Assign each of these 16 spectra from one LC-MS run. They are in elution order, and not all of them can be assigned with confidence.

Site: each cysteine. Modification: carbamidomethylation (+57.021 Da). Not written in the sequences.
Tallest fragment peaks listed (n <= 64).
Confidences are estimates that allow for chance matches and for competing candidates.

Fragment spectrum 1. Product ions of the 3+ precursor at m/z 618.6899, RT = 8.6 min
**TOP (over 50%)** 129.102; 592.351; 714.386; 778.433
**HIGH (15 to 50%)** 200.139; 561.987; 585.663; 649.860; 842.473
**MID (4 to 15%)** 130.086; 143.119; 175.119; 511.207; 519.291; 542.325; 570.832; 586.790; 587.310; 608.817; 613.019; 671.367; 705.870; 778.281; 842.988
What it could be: not identified

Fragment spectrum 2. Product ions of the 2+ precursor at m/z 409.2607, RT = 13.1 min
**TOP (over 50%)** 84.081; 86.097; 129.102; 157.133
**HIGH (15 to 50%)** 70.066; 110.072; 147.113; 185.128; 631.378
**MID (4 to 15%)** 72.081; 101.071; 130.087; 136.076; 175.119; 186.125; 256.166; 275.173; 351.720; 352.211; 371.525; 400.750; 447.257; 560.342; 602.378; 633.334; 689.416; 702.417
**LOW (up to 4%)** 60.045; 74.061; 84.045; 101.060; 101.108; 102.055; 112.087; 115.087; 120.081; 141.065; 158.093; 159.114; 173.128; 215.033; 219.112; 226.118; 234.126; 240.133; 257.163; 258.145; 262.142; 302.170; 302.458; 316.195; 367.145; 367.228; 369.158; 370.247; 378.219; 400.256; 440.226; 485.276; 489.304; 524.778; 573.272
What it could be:
#1 KSLTLQK | 0.80
#2 another sequence or form | 0.20
Fragment matches:
147.11 y1+
275.17 y2+
489.30 y4+
602.38 y5+
689.42 y6+
129.10 y1-H2O+
130.09 y1-NH3+
258.15 y2-NH3+
370.25 y3-H2O+
101.11 a1+
400.26 parent-H2O++
400.75 parent-NH3++
302.17 int(SLT)
60.05 S immonium
74.06 T immonium
84.05 Q-NH3 immonium
84.08 K-NH3 immonium
86.10 L/I immonium
101.07 Q immonium
Likely also present: LAALGKDK [z=2] - b2+ 185.13, b3+ 256.17, y2+ 262.14, y4+ 447.26, y5+ 560.34, y6+ 631.38, y7+ 702.42

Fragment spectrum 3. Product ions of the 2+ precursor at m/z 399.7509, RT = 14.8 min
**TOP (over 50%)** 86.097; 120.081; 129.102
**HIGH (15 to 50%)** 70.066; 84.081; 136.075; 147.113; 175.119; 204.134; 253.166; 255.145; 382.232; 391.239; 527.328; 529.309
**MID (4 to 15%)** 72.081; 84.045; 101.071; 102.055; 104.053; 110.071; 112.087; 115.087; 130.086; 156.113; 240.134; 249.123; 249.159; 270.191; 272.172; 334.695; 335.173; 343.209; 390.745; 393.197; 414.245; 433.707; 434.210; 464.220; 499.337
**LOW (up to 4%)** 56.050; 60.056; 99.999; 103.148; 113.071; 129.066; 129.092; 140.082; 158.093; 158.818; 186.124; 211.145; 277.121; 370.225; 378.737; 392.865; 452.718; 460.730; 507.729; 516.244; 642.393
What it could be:
#1 LRGSIPR | 0.70
#2 another sequence or form | 0.30
Fragment matches:
175.12 y1+
272.17 y2+
529.31 y5+
343.21 y6++
270.19 b2+
414.25 b4+
527.33 b5+
158.09 y1-NH3+
255.15 y2-NH3+
334.70 y6-NH3++
253.17 b2-NH3+
499.34 a5+
390.75 parent-H2O++
391.24 parent-NH3++
211.15 int(IP)
70.07 P immonium
86.10 L/I immonium
112.09 R-NH3 immonium

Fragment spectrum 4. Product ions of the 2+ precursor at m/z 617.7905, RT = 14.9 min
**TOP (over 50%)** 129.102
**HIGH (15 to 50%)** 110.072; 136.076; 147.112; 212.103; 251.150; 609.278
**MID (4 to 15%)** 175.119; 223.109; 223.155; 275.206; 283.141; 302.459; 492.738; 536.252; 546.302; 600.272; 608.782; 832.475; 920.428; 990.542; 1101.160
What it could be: unidentified

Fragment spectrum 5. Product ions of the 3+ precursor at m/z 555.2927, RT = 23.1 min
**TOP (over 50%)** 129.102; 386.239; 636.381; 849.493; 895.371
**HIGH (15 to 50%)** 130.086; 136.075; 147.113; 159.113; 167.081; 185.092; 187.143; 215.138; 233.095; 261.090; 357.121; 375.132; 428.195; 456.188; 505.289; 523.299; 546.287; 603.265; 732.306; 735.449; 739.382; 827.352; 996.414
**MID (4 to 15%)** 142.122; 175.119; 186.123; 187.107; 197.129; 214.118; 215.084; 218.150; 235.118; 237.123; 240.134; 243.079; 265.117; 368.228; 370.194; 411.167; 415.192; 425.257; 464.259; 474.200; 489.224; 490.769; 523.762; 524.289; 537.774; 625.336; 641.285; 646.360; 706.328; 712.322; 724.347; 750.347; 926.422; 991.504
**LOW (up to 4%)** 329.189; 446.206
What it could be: unidentified
Seems to contain ions of: REEPEADVNAEHLR [z=3] - y1+ 175.12, b3+ 415.19, b5+ 641.29, b6+ 712.32, y6+ 739.38, b7+ 827.35, b8+ 926.42

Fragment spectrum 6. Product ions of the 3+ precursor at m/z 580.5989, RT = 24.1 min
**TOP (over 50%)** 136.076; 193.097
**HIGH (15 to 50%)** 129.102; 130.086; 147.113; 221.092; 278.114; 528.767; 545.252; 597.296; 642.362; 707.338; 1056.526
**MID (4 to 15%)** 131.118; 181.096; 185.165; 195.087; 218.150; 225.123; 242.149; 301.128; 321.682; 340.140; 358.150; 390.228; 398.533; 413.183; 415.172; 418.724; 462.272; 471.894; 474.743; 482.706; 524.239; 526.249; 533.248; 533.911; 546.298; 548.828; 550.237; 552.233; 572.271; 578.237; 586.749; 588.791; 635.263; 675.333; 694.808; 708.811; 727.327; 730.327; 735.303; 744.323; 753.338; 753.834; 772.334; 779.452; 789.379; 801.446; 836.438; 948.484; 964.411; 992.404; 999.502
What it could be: unknown

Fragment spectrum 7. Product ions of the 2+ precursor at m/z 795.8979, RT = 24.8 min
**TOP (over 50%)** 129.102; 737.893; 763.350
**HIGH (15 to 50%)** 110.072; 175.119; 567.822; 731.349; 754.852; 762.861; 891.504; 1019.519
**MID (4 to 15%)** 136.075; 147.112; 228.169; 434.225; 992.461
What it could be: no confident match

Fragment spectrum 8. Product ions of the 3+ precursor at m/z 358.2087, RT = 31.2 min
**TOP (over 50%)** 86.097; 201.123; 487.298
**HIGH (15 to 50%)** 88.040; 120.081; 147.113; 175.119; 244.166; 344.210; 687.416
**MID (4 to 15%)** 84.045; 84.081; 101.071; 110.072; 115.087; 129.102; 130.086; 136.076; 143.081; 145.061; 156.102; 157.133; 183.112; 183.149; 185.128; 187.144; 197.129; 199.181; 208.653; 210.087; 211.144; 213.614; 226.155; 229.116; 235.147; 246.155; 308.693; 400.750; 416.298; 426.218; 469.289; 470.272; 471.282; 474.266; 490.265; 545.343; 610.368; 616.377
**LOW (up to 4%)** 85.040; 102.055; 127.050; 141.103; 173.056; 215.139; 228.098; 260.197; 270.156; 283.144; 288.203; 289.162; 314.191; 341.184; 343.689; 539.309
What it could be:
#1 QKAEAEKLR | 0.60
#2 another sequence or form | 0.40
Fragment matches:
175.12 y1+
288.20 y2+
416.30 y3+
208.65 y3++
545.34 y4+
616.38 y5+
308.69 y5++
120.08 b2-H2O++
101.07 a1+
84.05 E-H2O immonium
84.08 K-NH3 immonium
86.10 L/I immonium
102.06 E immonium

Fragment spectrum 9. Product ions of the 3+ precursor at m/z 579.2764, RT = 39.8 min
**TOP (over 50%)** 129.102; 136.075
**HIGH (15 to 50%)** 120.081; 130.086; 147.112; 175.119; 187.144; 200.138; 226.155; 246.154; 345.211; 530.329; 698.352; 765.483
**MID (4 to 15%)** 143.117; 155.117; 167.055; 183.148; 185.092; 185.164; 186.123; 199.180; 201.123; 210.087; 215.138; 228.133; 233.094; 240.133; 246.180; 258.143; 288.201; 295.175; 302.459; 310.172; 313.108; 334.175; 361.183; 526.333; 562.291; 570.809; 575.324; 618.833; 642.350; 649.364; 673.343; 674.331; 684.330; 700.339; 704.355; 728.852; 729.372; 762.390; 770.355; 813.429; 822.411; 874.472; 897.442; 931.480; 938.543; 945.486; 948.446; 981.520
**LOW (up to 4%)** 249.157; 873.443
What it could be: not identified

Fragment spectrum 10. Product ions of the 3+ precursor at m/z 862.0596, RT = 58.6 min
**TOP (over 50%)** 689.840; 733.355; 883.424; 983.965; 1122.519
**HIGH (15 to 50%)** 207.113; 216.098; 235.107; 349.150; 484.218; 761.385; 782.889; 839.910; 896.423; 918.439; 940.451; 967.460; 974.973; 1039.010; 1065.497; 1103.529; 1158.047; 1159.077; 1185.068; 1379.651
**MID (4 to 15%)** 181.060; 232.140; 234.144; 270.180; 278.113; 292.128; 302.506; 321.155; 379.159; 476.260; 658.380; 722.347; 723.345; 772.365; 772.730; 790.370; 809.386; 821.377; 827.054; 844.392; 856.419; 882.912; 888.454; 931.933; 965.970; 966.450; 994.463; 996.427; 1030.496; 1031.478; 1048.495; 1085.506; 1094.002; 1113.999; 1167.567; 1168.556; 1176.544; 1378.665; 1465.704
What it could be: unknown

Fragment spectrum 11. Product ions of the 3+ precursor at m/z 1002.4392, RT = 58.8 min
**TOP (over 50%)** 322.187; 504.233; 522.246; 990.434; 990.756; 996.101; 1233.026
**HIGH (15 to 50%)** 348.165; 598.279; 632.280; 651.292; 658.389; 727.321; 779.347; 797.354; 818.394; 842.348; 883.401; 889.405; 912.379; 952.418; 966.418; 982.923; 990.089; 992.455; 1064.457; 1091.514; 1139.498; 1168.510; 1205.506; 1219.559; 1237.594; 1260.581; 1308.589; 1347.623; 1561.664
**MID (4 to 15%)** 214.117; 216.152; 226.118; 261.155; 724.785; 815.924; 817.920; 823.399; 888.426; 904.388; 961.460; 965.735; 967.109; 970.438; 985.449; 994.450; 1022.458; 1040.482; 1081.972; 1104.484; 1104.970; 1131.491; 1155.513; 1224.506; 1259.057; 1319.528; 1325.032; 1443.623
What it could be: no confident match

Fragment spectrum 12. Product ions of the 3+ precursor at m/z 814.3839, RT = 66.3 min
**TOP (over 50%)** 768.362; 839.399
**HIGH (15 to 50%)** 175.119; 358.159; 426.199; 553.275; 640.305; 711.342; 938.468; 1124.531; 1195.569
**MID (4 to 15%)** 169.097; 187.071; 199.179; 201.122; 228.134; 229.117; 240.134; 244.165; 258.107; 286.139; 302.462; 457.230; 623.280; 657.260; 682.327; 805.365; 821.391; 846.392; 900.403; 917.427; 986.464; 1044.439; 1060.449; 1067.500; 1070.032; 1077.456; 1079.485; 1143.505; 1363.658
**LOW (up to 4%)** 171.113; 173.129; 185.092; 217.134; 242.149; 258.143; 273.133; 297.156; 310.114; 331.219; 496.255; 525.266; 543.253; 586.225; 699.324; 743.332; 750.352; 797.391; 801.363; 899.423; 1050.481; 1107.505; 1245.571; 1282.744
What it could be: no peptide assigned
Seems to contain ions of: VEEVANGFACPAAGEVAGASGSFSR [z=3] - y1+ 175.12, b2+ 229.12, b3+ 358.16, b4+ 457.23, y4+ 496.26, y5+ 553.28, y6+ 640.31, y7+ 711.34, y8+ 768.36, y9+ 839.40, y10+ 938.47, y12+ 1124.53, y13+ 1195.57, y15+ 1363.66

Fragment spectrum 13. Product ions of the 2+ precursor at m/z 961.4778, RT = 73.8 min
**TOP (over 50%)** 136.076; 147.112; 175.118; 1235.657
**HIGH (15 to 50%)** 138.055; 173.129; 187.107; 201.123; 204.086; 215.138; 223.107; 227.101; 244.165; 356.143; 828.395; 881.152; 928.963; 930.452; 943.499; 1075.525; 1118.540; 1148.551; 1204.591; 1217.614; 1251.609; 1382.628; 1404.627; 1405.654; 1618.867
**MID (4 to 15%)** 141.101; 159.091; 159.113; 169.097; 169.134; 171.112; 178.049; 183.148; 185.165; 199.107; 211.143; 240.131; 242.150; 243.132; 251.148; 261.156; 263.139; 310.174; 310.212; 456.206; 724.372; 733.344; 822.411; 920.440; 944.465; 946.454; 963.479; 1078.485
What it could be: not identified

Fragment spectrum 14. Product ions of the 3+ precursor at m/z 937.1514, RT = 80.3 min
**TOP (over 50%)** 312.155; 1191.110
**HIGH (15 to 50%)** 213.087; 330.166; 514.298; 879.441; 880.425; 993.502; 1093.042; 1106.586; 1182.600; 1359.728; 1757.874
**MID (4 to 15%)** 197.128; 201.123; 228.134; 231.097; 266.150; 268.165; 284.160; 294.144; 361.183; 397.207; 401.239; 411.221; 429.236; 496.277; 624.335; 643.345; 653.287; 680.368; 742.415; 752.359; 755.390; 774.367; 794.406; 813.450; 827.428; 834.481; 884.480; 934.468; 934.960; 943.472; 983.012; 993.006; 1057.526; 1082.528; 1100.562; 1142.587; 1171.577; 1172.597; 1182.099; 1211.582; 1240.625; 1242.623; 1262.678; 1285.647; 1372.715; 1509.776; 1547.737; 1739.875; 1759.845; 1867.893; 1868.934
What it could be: none found

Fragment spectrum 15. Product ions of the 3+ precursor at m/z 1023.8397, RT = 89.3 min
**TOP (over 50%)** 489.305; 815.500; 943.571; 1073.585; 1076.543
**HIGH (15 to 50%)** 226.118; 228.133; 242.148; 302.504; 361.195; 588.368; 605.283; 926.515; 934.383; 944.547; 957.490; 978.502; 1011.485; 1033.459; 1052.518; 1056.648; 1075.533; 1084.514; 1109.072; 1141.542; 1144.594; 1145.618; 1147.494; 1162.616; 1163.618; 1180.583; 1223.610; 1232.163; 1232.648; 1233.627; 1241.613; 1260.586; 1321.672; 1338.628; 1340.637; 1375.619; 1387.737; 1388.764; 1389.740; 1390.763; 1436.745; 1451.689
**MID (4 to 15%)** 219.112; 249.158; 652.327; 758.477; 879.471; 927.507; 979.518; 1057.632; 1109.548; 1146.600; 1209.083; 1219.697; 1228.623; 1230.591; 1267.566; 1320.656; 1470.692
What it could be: none found

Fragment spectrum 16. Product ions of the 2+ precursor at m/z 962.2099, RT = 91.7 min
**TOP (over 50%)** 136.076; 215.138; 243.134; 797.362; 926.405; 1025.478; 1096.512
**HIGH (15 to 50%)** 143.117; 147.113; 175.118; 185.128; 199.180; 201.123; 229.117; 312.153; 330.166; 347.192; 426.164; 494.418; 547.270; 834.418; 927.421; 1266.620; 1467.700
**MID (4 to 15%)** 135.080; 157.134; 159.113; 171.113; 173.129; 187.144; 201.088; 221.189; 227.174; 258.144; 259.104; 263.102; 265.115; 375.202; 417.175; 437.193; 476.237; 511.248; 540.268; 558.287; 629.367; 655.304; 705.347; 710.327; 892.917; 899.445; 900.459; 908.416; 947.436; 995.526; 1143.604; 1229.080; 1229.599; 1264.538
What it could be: no reliable match

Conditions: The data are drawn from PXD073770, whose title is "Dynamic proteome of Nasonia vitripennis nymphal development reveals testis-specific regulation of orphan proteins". The sample was obtained from Nasonia vitripennis. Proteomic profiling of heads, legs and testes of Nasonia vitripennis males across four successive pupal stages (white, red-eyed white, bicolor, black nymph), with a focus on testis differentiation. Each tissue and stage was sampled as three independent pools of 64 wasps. The protease here was trypsin. Mass spectrometer used: Q Exactive HF.